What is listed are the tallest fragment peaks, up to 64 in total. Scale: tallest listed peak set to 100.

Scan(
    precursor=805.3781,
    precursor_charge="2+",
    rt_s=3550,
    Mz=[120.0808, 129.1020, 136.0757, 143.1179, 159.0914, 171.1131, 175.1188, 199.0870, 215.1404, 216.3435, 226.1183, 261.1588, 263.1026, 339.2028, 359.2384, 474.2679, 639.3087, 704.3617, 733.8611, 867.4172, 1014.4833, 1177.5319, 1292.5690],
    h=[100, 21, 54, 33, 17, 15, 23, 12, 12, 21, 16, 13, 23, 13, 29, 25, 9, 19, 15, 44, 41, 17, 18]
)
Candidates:
#1 GLFDYFYTEDLAR | 0.70
#2 GLFDYFYTEDIAR | 0.30
I/L variants: identical fragment masses.
Precursor neutral mass: 1608.742 Da
Ions assigned for the leading candidate: 120.0808 [immonium F], 136.0757 [immonium Y], 143.1179 [a(2)], 171.1131 [b(2)], 175.1188 [y(1)], 261.1588 [internal LF], 263.1026 [internal FD], 359.2384 [y(3)], 474.2679 [y(4)], 704.3617 [y(6)], 867.4172 [y(7)], 1014.4833 [y(8)], 1177.5319 [y(9)], 1292.5690 [y(10)]

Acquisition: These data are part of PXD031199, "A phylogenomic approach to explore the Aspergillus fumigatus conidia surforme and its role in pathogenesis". The protease here was trypsin. Note that the instrument was Q Exactive HF.